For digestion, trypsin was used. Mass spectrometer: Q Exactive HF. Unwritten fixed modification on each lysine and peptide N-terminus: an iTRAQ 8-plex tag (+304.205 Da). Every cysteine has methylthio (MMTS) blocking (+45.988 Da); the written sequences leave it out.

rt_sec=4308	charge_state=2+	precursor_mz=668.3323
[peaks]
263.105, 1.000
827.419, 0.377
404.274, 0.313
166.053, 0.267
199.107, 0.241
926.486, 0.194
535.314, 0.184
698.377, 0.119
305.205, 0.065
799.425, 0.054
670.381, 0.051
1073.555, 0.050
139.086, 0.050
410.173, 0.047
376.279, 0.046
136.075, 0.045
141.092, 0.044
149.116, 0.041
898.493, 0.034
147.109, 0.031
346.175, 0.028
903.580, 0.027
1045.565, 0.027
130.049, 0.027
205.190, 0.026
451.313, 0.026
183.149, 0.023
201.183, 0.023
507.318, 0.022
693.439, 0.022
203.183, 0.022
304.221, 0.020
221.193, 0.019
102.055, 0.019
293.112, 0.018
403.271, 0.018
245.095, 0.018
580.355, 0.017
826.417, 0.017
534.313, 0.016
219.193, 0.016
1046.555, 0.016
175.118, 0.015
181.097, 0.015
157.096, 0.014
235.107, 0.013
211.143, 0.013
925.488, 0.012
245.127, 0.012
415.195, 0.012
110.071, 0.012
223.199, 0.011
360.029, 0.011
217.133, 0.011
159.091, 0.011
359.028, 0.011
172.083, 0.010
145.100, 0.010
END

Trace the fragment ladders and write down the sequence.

The precursor is at m/z 668.3323, its charge is 2+, and its neutral mass is 1334.650 Da.

y ladder, starting at 19.018 for water plus a proton, read from the C-terminus:
y1 166.053: +147.035 = M(+15.99)
y2 263.105: +97.052 = P
y3 410.173: +147.068 = F
Intact peptide (MH+) less the final y ion: 925.48 = a stretch that the mass alone does not identify

Starting from a proton (1.007), the b series reads from the N-terminus:
b1 404.274: +403.267 = V with the terminal +304.21
b2 535.314: +131.040 = M
b3 698.377: +163.063 = Y
b4 827.419: +129.042 = E
b5 926.486: +99.067 = V
b6 1073.555: +147.069 = F
MH+ minus water minus the last b ion: 244.09 = a gap, perhaps M(+15.99) + P

The match is the peptide VMYEVFPM(+15.99). Its calculated mass is 1334.656 Da.

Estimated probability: 99%
Assignments:
  263.105 y2
  827.419 b4
  404.274 b1
  166.053 y1
  199.107 y2-CH4SO
  926.486 b5
  535.314 b2
  698.377 b3
  799.425 a4
  670.381 a3
  1073.555 b6
  410.173 y3
  376.279 a1
  136.075 imm(Y)
  898.493 a5
  346.175 y3-CH4SO
  1045.565 a6
  507.318 a2
  102.055 imm(E)
  293.112 int YE
  245.095 y2-H2O
  245.127 int FP
  217.133 int FP-CO